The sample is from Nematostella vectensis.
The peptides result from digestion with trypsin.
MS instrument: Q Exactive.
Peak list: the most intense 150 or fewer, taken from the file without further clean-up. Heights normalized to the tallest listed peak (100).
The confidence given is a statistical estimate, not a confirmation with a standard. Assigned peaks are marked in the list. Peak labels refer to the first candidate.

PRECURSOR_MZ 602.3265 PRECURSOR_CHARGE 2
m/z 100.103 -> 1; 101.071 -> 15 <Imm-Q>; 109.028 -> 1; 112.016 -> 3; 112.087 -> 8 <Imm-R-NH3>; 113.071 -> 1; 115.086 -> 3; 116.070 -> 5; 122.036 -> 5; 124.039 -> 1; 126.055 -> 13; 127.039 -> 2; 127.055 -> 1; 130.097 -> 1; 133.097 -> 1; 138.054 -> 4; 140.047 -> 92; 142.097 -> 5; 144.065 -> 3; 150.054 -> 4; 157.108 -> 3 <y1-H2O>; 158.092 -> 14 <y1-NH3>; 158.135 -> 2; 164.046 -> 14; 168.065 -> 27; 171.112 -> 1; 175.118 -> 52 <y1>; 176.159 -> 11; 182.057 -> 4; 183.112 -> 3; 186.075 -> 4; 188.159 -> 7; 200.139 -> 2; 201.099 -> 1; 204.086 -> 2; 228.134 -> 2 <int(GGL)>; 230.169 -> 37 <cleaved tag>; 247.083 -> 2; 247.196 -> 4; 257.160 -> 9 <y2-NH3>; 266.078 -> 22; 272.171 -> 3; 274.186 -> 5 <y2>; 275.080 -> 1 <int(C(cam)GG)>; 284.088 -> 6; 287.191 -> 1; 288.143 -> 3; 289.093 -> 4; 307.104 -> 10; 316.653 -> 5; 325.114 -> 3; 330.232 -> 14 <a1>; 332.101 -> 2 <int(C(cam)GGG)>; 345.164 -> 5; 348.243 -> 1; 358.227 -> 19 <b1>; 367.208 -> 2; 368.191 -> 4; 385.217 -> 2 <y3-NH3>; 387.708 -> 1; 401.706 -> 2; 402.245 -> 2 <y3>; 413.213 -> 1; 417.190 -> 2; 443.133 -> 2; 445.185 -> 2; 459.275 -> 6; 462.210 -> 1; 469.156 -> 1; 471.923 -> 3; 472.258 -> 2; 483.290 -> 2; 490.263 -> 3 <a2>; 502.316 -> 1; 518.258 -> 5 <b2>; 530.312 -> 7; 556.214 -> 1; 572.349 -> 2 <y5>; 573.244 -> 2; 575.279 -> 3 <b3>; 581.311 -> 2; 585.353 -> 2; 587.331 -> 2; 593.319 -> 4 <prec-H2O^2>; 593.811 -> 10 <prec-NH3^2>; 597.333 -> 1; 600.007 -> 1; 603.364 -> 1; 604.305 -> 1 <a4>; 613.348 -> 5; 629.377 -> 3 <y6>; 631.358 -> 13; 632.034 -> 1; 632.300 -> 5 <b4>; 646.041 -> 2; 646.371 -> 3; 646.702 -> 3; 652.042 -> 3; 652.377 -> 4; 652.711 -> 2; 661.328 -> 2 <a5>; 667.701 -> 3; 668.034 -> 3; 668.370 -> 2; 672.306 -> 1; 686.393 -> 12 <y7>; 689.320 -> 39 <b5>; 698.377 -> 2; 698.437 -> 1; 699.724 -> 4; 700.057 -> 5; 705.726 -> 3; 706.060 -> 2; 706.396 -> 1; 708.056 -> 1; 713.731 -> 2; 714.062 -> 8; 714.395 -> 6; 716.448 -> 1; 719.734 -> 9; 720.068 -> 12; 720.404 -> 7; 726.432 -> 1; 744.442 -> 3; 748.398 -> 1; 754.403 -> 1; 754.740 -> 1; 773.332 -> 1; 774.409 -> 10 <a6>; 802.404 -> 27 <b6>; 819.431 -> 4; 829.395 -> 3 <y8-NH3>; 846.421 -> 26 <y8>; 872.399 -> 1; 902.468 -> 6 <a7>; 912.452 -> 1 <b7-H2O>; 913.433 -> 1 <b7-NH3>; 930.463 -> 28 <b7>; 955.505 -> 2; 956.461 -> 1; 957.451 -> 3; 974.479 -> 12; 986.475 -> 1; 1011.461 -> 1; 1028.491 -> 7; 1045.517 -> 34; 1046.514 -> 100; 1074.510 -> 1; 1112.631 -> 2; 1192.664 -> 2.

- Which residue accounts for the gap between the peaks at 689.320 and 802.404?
  Observed difference: 113.084. Matching residue: leucine or isoleucine (L/I). Residue mass: 113.084.

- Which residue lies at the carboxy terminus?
  R, that is, arginine.

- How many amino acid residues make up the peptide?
  A total of 9 residues.

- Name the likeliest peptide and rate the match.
  (tmt)-QC(cam)GGGLQVR
Confidence: firm

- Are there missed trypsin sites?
  None were missed.

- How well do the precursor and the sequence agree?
  With a calculated m/z of 602.3269, the error comes to -0.7 ppm.

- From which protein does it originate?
  Uncharacterized protein (NEMVEDRAFT_v1g79287, A7RET2), residues 16 to 24.